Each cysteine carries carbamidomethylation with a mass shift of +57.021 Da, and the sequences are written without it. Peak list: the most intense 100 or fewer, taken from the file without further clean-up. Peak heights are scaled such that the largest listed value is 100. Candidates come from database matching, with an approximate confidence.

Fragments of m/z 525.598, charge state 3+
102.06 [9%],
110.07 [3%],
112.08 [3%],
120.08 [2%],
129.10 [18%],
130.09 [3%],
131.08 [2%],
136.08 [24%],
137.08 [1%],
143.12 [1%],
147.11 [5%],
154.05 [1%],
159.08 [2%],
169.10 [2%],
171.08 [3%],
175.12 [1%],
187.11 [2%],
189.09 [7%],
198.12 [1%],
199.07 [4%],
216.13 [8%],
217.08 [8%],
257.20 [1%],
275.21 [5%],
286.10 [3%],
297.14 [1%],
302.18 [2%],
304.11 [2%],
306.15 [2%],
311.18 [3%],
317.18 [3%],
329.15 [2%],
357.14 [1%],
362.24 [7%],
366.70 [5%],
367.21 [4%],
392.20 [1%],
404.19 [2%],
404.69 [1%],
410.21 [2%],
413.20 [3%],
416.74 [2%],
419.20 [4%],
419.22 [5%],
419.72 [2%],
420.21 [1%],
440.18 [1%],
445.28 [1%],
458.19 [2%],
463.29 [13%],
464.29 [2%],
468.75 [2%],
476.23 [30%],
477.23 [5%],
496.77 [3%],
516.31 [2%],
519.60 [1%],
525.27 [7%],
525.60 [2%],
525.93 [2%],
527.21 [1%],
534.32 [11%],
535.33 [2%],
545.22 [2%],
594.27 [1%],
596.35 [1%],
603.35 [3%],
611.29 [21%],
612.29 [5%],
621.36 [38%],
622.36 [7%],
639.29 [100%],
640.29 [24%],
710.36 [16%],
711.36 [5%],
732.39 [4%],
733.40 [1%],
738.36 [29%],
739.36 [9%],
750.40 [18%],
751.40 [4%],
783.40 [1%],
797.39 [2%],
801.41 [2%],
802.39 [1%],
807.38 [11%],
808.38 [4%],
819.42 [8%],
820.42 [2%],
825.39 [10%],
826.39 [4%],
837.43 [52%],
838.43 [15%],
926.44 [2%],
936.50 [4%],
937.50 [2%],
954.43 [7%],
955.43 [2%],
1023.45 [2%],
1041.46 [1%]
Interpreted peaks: 147.11 y1, 275.21 y2, 362.24 y3, 463.29 y4, 534.32 y5, 621.36 y6, 311.18 y6²⁺, 750.40 y7, 837.43 y8, 419.22 y8²⁺, 936.50 y9, 468.75 y9²⁺, 419.20 b3, 476.23 b4, 639.29 b5, 738.36 b6, 825.39 b7, 413.20 b7²⁺, 954.43 b8, 1041.46 b9, 129.10 y1-H2O, 130.09 y1-NH3, 257.20 y2-H2O, 445.28 y4-H2O, 516.31 y5-H2O, 603.35 y6-H2O, 302.18 y6-H2O²⁺, 732.39 y7-H2O, 366.70 y7-H2O²⁺, 819.42 y8-H2O, 410.21 y8-H2O²⁺, 807.38 b7-H2O, 404.19 b7-H2O²⁺, 1023.45 b9-H2O, 611.29 a5, 710.36 a6, 797.39 a7, 926.44 a8, 519.60 precursor-H2O³⁺, 525.60 precursor³⁺, 131.08 SA-CO internal, 159.08 SA internal, 169.10 VS-H2O internal, 171.08 TS-H2O internal, 187.11 VS internal, 189.09 TS internal, 198.12 SK-H2O internal, 199.07 SE-H2O internal, 216.13 SK internal, 217.08 SE internal, 286.10 SES-H2O internal, 304.11 SES internal, 317.18 TSK internal, 102.06 imm(E), 120.08 imm(F), 136.08 imm(Y), 137.08 imm(Y) iso1, 404.69 b7-H2O²⁺ iso1, 419.72 y8²⁺ iso1, 420.21 b3 iso1, 464.29 y4 iso1, 477.23 b4 iso1, 525.93 precursor³⁺ iso1, 535.33 y5 iso1, 612.29 a5 iso1, 622.36 y6 iso1, 640.29 b5 iso1, 711.36 a6 iso1, 733.40 y7-H2O iso1, 739.36 b6 iso1, 751.40 y7 iso1, 808.38 b7-H2O iso1, 820.42 y8-H2O iso1, 826.39 b7 iso1, 838.43 y8 iso1, 937.50 y9 iso1, 955.43 b8 iso1
Plausible peptides:
* RFDGYVSESATSKK [99%]
Molecular formula: C68H107N19O24 | Calculated monoisotopic mass: 1573.7736 Da | Intensity explained: 93% | Backbone bonds with an ion: 11 of 13 | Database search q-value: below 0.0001 | Protein's organism: Homo sapiens

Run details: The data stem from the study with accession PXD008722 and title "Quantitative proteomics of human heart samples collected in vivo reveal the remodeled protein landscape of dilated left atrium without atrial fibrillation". Species of origin: Homo sapiens. Recorded for this sample: material: right atrium biopsy; clinical group: mitral valve regurgitation; fraction: 6. For digestion, trypsin was used. Data were collected with HCD fragmentation on Q Exactive.